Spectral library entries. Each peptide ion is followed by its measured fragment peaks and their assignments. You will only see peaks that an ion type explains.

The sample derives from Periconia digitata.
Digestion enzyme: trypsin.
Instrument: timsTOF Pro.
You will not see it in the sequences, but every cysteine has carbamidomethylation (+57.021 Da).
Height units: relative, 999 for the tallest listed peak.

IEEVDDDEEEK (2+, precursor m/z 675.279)
(372.178,102) <b3>,(453.239,55) <b4-H2O>,(471.239,47) <b4>,(554.217,42) <y9++>
(610.229,65) <y10-NH3++>,(618.735,68) <y10++>,(666.279,40) <precursor-H2O++>,(746.288,354) <y6-H2O>
(747.260,160) <y6-NH3>,(764.289,455) <y6>,(879.319,679) <y7>,(1090.410,135) <y9-NH3>
(1107.429,999) <y9>,(1236.457,175) <y10>
Assignment confidence: very likely, 95%

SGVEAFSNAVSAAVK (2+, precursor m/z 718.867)
(216.130,24) <a3>,(355.157,42) <b4-H2O>,(373.166,119) <b4>,(388.247,27) <y4>
(416.209,115) <a5>,(426.196,93) <b5-H2O>,(444.208,226) <b5>,(475.282,209) <y5>
(563.282,46) <a6>,(573.262,42) <b6-H2O>,(574.351,199) <y6>,(591.272,146) <b6>
(645.384,146) <y7>,(660.295,29) <b7-H2O>,(678.304,87) <b7>,(759.428,446) <y8>
(792.360,42) <b8>,(829.427,28) <y9-NH3>,(846.358,60) <b9-NH3>,(846.463,999) <y9>
(863.388,67) <b9>,(944.442,46) <b10-H2O>,(962.454,95) <b10>,(993.532,782) <y10>
(1064.569,523) <y11>,(1102.495,40) <b12-H2O>,(1175.594,41) <y12-H2O>,(1191.555,47) <b13>
(1193.610,507) <y12>,(1436.721,849) <precursor>
Assignment confidence: near certain, 99%